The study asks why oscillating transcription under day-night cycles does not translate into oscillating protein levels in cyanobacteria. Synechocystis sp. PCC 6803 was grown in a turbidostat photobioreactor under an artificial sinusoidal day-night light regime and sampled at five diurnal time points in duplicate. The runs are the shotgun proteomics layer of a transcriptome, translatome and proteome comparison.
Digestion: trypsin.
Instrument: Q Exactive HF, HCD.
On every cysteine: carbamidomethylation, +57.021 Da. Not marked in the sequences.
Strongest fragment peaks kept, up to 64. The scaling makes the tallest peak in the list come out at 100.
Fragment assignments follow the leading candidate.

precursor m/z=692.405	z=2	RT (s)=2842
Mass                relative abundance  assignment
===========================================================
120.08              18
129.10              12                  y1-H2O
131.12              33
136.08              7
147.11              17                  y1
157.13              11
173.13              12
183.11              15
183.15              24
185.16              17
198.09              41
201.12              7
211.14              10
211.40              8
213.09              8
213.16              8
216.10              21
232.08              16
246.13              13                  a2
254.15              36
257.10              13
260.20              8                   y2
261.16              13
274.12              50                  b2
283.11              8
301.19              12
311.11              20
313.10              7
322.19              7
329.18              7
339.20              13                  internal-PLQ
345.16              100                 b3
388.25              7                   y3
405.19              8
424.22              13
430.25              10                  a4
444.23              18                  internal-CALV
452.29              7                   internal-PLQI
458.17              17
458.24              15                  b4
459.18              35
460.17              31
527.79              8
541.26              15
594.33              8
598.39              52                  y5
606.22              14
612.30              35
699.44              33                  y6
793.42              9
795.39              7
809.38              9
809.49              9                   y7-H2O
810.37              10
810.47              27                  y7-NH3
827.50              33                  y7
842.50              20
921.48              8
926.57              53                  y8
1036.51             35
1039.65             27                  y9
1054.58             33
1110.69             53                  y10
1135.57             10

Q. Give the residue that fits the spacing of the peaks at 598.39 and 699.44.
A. A gap of 101.05 fits threonine (T), residue mass 101.05.

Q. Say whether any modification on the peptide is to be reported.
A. Negative.

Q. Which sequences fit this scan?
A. ICALVQTPLQIK [99%]
Looks chimeric with: GSALPDPDSALVLK (2+, m/z 691.88): b3 = 216.10, b4 = 329.18, b6 = 541.26, y8 = 842.50, y10 = 1054.58